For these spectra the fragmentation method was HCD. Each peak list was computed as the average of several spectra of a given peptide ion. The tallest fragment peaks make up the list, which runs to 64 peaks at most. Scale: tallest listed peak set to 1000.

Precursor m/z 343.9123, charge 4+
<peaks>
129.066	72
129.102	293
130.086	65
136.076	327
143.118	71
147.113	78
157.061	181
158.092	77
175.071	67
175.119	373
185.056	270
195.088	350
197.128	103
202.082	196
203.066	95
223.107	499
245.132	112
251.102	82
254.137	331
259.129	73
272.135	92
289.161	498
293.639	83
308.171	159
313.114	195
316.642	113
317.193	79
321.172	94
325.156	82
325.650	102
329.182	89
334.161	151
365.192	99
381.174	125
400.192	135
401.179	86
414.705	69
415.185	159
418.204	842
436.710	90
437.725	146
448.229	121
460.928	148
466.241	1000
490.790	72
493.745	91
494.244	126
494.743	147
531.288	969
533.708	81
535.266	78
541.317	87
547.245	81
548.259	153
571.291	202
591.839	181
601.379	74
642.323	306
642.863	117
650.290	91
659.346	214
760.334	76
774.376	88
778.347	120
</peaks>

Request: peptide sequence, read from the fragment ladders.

Precursor m/z = 343.9123, charge = 4+, neutral mass = 1371.620 Da.

y ladder, read from the C-terminal end, beginning with water plus a proton (19.018):
y1 175.119: +156.101 = R
y2 289.161: +114.042 = N
y3 418.204: +129.043 = E
y4 531.288: +113.084 = L/I
y5 659.346: +128.058 = Q
y6 774.376: +115.030 = D
Spacing between the final y ion and MH+: 598.25 = an open gap

Series: b; read from: N-terminus; start: a proton (1.007):
b2 195.088: +194.081 = a gap that could be G + H
b3 308.171: +113.083 = L/I
b4 365.192: +57.021 = G

From b 365.192, y 774.376 and the neutral mass: 234.07 = a gap that could be C + M, or M(+15.99) + S

From these steps alone: {194.081}LG{234.07}DQLENR. L is written for L/I.

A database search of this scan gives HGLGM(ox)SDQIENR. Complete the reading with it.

194.081 Da is HG, whose residues add up to 194.080.
234.07 Da is M(ox)S, whose residues add up to 234.067.
The peptide's calculated mass is 1371.620 Da.

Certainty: very strong
Ions assigned: 531.288: y4, 418.204: y3, 289.161: y2, 175.119: y1, 195.088: b2, 642.323: y5-NH3, 659.346: y5, 308.171: b3, 400.192: y3-H2O, 448.229: b5-CH4SO, 778.347: b8-CH4SO, 365.192: b4, 321.172: y5-H2O++, 272.135: y2-NH3, 650.290: b7-CH4SO, 774.376: y6, 401.179: y3-NH3, 535.266: b6-CH4SO, 158.092: y1-NH3